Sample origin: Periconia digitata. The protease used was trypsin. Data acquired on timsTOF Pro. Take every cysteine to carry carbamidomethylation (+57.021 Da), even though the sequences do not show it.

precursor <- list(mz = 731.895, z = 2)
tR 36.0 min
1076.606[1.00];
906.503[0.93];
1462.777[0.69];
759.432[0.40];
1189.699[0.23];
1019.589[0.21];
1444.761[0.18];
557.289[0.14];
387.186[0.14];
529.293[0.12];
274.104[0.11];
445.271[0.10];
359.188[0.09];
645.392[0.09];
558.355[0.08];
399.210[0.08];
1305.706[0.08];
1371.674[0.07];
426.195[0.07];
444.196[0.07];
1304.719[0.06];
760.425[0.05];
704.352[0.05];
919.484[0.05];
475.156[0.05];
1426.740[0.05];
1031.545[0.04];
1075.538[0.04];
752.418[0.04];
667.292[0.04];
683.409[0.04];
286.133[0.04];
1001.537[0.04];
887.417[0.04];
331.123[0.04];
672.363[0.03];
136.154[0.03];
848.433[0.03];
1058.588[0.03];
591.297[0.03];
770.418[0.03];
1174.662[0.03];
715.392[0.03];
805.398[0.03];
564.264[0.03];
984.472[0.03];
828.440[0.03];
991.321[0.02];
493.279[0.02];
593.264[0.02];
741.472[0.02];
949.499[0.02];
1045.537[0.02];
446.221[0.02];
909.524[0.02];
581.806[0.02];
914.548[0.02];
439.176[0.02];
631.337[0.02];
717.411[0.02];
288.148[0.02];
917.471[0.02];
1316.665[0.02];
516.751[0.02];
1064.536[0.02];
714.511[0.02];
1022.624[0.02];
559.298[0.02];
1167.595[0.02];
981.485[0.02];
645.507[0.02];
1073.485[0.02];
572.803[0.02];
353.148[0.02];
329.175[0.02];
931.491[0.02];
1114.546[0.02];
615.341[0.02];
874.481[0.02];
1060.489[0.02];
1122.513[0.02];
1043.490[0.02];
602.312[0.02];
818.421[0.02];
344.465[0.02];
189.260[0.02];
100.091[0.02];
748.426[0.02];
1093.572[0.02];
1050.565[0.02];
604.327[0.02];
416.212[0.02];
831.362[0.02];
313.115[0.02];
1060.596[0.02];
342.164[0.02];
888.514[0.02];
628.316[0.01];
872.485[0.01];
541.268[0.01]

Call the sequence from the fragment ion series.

Precursor (2+) at m/z 731.895: neutral mass 1461.775 Da.

From the C-terminus, the y series, with water plus one proton (19.018) as its origin:
y? 445.271: +426.253 = unidentified residues
y? 558.355: +113.084 = L/I
y? 645.392: +87.037 = S
y? 759.432: +114.040 = N
y? 906.503: +147.071 = F
y? 1019.589: +113.086 = L/I
y? 1076.606: +57.017 = G
y? 1189.699: +113.093 = L/I
y? 1304.719: +115.020 = D
Final y -> MH+: 158.06 = tentatively A + S, or G + T, order unknown

b series, read from the N-terminus, starting from a proton (1.007):
b? 274.104: +273.097 = tentatively C(+57.02) + L/I, or S + W, order unknown
b? 387.186: +113.082 = L/I
b? 557.289: +170.103 = tentatively A + V, or G + L/I, order unknown
b? 704.352: +147.063 = F
b? 1075.538: +371.186 = unidentified residues
b? 1316.665: +241.127 = tentatively L/I + Q, order unknown
(MH+ - H2O) less the final b ion: 128.11 = K

The complement of y 445.271 lies 57.02 from b 1075.538: G

These singly charged ions give only part of the sequence: [158.06]DLGLFNSLG[241.127]K. Leu and Ile weigh the same, so both are written L.

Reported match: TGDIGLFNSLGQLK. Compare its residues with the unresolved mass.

TG accounts for the 158.06 gap (calc. 158.069).
QL accounts for the 241.127 gap (calc. 241.143).
The whole peptide comes to 1461.783 Da, against 1461.775 measured.

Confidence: 99%
Fragment annotation: {"b3": 274.104, "b4": 387.186, "b5-H2O": 426.195, "y4": 445.271, "a6": 529.293, "b6": 557.289, "y5": 558.355, "y6": 645.392, "y13-H2O(2+)": 672.363, "b7": 704.352, "y7": 759.432, "b9-H2O": 887.417, "y8": 906.503, "y9": 1019.589, "y10-H2O": 1058.588, "b11": 1075.538, "y10": 1076.606, "y11": 1189.699, "y12": 1304.719, "b13": 1316.665, "p": 1462.777}